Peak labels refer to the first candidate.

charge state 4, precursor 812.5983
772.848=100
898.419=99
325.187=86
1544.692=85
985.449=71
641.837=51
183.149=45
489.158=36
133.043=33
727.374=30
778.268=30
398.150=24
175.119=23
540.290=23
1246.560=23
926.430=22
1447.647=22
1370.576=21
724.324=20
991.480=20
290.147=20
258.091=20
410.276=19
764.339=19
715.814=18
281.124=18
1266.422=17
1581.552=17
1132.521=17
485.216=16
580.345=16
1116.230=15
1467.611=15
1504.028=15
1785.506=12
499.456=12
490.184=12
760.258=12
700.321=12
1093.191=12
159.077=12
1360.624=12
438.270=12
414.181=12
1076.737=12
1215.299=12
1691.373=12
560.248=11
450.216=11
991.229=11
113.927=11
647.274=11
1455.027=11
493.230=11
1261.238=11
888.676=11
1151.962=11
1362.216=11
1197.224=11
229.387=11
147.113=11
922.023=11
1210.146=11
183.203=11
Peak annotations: 133.043 = imm. C(cam), 159.077 = b2, 175.119 = y1, 258.091 = internal PC(cam), 290.147 = y2, 325.187 = internal PLN, 438.270 = internal PLNI, 485.216 = internal C(cam)PLN, 489.158 = internal PC(cam)AC(cam), 490.184 = b5, 493.230 = y8^2+, 540.290 = y4, 560.248 = internal PSNNF, 700.321 = y5, 715.814 = y12-17^2+, 724.324 = y12^2+, 760.258 = b7-18, 764.339 = y13-17^2+, 772.848 = y13^2+, 778.268 = b7, 898.419 = y7, 985.449 = y8, 991.480 = y17^2+, 1132.521 = y9, 1246.560 = y10, 1266.422 = b11, 1447.647 = y12, 1544.692 = y13
Shortlist:
1. GTSEDC(cam)QPC(cam)AC(cam)PLNIPSNNFSPTC(cam)HLDR - 99%
Mods: carbamidomethylation on C6, carbamidomethylation on C9, carbamidomethylation on C11 and carbamidomethylation on C24
Elemental formula: C131H203N41O48S4
Matched intensity: 61%
Bond coverage: 14 of 27
Source protein: Laminin subunit alpha-2 (LAMA2, P24043)
Organism: Homo sapiens

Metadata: Taxonomy: Homo sapiens. Sample details: clinical group: histologically normal; time: adult; material: pancreas; extract: basic reversed-phase peptide fractionation; method: basic reversed-phase fractionation, LTQ Orbitrap Elite; fraction: 11. Protease used: trypsin. These are HCD spectra.